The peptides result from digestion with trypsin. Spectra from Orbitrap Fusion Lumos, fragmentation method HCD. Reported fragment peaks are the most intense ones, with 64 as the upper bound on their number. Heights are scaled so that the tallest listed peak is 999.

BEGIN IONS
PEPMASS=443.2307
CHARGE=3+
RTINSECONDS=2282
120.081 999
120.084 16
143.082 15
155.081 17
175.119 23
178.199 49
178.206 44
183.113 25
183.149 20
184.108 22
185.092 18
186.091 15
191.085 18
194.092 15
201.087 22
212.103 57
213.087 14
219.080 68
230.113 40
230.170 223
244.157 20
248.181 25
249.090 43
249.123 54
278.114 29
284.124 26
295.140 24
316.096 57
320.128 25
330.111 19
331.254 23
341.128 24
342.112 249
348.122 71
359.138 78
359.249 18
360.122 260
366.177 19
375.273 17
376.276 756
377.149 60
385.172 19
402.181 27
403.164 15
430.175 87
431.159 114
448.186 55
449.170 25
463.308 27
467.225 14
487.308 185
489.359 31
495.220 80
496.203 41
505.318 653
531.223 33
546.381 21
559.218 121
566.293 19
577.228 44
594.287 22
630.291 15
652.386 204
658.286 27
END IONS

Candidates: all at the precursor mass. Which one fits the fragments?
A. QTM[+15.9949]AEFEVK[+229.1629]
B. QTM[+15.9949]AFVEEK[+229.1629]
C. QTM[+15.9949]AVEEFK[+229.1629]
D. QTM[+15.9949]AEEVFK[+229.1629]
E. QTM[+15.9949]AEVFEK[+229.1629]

Answer E: QTM[+15.9949]AEVFEK[+229.1629].

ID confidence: 0.99
Annotated peaks:
376.276 y1
505.318 y2
652.386 y3
230.113 b2
377.149 b3
448.186 b4
577.228 b5
359.249 y1-NH3
487.308 y2-H2O
244.157 y2-H2O++
212.103 b2-H2O
213.087 b2-NH3
359.138 b3-H2O
360.122 b3-NH3
430.175 b4-H2O
431.159 b4-NH3
559.218 b5-H2O
658.286 b6-H2O
191.085 M[+15.9949]A-CO internal
201.087 AE internal
219.080 M[+15.9949]A internal
249.090 TM[+15.9949] internal
320.128 TM[+15.9949]A internal
330.111 M[+15.9949]AE-H2O internal
348.122 M[+15.9949]AE internal
449.170 TM[+15.9949]AE internal
120.081 imm(F)
230.170 intact tag